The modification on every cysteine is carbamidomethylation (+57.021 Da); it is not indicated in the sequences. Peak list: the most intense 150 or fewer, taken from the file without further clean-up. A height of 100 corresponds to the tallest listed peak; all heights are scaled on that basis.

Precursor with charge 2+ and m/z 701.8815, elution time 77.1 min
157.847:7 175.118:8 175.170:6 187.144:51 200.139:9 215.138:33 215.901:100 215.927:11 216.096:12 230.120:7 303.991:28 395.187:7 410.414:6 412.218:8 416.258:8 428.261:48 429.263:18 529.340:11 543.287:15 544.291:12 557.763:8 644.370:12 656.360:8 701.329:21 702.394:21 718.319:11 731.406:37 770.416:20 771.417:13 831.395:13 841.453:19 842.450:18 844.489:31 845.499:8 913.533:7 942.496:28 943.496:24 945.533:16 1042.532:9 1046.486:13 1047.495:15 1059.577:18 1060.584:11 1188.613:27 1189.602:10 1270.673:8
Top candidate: TLENTLSDLQIR, probability 0.99
Calculated mass: 1401.7464 Da
Intensity explained: 33%
Source protein: Lamin-B1 isoform X1 (lmnb1, A0AC58GIK1)
Position in protein: 159-170
Organism: Danio rerio
Neutral mass: 1401.748 Da
Peak identities:
175.118 → y1
416.258 → y3
529.340 → y4
644.370 → y5
731.406 → y6
844.489 → y7
945.533 → y8
1059.577 → y9
1188.613 → y10
215.138 → b2
187.144 → a2
845.499 → y7 M+1
1060.584 → y9 M+1
Looks chimeric with: KACADATLSQITANIDPVGR (3+, m/z 701.03): b2 200.139, y4 428.261, y5 543.287, b7 718.319, y7 770.416, b8 831.395, y8 841.453, y9 942.496, b10 1046.486, y12 1270.673

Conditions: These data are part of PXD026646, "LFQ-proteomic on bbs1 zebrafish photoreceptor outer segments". Species of origin: Danio rerio. The proteins had been digested by trypsin. Note that the data were acquired on Q Exactive HF with HCD fragmentation.